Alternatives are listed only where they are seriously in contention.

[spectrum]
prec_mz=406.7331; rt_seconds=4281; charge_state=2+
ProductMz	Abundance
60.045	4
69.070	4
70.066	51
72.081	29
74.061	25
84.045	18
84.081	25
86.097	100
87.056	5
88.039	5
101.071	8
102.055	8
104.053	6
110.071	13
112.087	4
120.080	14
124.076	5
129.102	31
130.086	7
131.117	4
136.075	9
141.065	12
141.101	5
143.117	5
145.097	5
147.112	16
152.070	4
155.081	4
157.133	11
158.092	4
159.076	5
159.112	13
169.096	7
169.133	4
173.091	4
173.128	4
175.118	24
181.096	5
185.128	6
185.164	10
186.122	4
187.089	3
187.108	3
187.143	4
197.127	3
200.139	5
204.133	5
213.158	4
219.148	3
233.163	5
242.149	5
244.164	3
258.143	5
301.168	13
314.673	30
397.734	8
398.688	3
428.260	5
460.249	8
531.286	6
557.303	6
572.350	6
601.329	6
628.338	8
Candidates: {"IAPADAVR": "moderate", "ALPENLR": "very low"}
Precursor neutral mass: 811.452 Da
Peaks accounted for, assuming the first:
immonium P 70.066
immonium V 72.081
immonium L/I 86.097
immonium D 88.039
immonium R-NH3 112.087
internal AP-CO 141.101
a2 157.133
y1-NH3 158.092
internal AP 169.096
y1 175.118
b2 185.128
y6(2+) 314.673
y4 460.249
y5 531.286
y6 628.338

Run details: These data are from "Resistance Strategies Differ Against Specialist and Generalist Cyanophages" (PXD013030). Sample details: organism: Synechococcus; treatment: cyanophage infection. Peptides were produced with trypsin as the protease. Fragment spectra were generated by HCD and measured on Q Exactive.